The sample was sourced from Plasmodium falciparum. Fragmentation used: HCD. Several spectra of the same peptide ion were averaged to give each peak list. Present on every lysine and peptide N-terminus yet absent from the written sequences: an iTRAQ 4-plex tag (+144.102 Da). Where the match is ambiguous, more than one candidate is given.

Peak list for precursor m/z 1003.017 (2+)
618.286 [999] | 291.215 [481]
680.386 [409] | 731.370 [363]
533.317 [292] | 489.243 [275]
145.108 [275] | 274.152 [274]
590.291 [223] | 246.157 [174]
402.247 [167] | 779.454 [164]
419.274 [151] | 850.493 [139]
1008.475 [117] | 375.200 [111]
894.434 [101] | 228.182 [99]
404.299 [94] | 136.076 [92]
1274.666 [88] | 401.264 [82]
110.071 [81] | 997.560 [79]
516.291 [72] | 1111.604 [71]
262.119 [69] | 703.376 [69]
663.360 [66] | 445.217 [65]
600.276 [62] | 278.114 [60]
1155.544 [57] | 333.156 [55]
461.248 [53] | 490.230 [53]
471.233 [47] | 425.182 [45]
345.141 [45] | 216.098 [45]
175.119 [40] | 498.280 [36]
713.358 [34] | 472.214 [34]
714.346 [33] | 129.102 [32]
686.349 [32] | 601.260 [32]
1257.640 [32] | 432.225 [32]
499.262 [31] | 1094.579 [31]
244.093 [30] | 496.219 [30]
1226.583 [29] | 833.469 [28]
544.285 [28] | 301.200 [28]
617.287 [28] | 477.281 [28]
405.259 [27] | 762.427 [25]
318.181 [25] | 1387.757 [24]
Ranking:
#1 ETNEIYNFAVFNQK	99%
Elemental formula: C86[13C]6H137N21[15N]2O27
Calculated mass: 2004.0196 Da
Share of listed intensity explained: 90%
Backbone bonds with an ion: 13 of 13
Order not shown by the fragments: none
Matched peaks:
136.076: immonium Y
145.108: intact tag
216.098: int TN
244.093: int NE
246.157: a1
262.119: int NF
274.152: b1
278.114: int YN
291.215: y1
318.181: int FAV
333.156: int NFA
345.141: int TNE
375.200: b2
401.264: y2-H2O
402.247: y2-NH3
419.274: y2
425.182: int YNF
432.225: int NFAV
461.248: a3
471.233: b3-H2O
472.214: b3-NH3
489.243: b3
496.219: int YNFA
516.291: y3-NH3
533.317: y3
590.291: a4
600.276: b4-H2O
601.260: b4-NH3
618.286: b4
663.360: y4-NH3
680.386: y4
703.376: a5
713.358: b5-H2O
714.346: b5-NH3
731.370: b5
762.427: y5-NH3
779.454: y5
833.469: y6-NH3
850.493: y6
894.434: b6
997.560: y7
1008.475: b7
1094.579: y8-NH3
1111.604: y8
1155.544: b8
1226.583: b9
1257.640: y9-NH3
1274.666: y9
1387.757: y10